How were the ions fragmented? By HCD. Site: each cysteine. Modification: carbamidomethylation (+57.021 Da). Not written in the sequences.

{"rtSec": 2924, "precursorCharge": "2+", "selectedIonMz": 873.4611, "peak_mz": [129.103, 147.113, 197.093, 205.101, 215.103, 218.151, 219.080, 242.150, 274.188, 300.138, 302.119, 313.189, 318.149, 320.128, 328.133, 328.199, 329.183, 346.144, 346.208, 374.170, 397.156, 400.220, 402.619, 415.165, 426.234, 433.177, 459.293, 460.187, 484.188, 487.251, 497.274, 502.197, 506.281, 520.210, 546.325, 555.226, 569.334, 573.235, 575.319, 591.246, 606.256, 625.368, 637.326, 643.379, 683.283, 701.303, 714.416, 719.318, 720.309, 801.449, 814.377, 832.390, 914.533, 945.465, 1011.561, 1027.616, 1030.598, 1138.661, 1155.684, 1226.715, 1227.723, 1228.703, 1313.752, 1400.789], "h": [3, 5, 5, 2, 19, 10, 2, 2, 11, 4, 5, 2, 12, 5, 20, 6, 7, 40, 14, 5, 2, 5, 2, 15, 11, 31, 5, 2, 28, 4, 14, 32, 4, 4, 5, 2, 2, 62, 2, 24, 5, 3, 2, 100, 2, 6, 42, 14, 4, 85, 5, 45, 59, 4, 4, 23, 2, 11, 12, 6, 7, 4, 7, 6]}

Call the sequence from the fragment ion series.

Precursor: m/z 873.4611; charge: 2+; neutral mass: 1744.908 Da.

The y series goes from the C-terminus, and its starting value is water plus a proton (19.018):
y1 147.113: +128.095 = K
y2 218.151: +71.038 = A
y3 346.208: +128.057 = Q
y4 459.293: +113.085 = L/I
y5 546.325: +87.032 = S
y6 643.379: +97.054 = P
y7 714.416: +71.037 = A
y8 801.449: +87.033 = S
y9 914.533: +113.084 = L/I
y10 1027.616: +113.083 = L/I
y11 1155.684: +128.068 = Q
y12 1226.715: +71.031 = A
y13 1313.752: +87.037 = S
y14 1400.789: +87.037 = S
Subtract the last y ion from the whole peptide (MH+): 345.13 = an unread stretch

With a proton (1.007) as the starting point, the b ladder from the N-terminus reads:
b2 215.103: +214.096 = a gap (could be D + V, in either order)
b3 346.144: +131.041 = M
b4 433.177: +87.033 = S
b5 520.210: +87.033 = S
b6 591.246: +71.036 = A
b8 832.390: +241.144 = a gap (could be L/I + Q, in either order)
b9 945.465: +113.075 = L/I

Putting the steps together: <gap 214.096>MSSAQLLSAPSLQAK. This is not a full sequence. Each L may be isoleucine.

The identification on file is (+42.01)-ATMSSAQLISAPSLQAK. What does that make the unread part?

(+42.01)-AT accounts for the 214.096 gap (calc. 214.095).
The peptide's calculated mass is 1744.903 Da.

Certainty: almost certain
Annotation: 129.10 = y1-H2O+, 147.11 = y1+, 197.09 = b2-H2O+, 215.10 = b2+, 218.15 = y2+, 219.08 = internal MS, 242.15 = internal QL, 302.12 = internal TMS-H2O, 313.19 = internal AQL, 318.15 = a3+, 320.13 = internal TMS, 328.13 = b3-H2O+, 328.20 = y3-H2O+, 329.18 = y3-NH3+, 346.14 = b3+, 346.21 = y3+, 374.17 = internal SSAQ, 400.22 = internal SAQL, 415.17 = b4-H2O+, 426.23 = internal PSLQ, 433.18 = b4+, 459.29 = y4+, 497.27 = internal PSLQA, 502.20 = b5-H2O+, 520.21 = b5+, 546.33 = y5+, 569.33 = y11-H2O++, 573.24 = b6-H2O+, 591.25 = b6+, 625.37 = y6-H2O+, 643.38 = y6+, 714.42 = y7+, 801.45 = y8+, 814.38 = b8-H2O+, 832.39 = b8+, 914.53 = y9+, 945.47 = b9+, 1027.62 = y10+, 1155.68 = y11+, 1226.72 = y12+, 1227.72 = y12+ isotope, 1313.75 = y13+, 1400.79 = y14+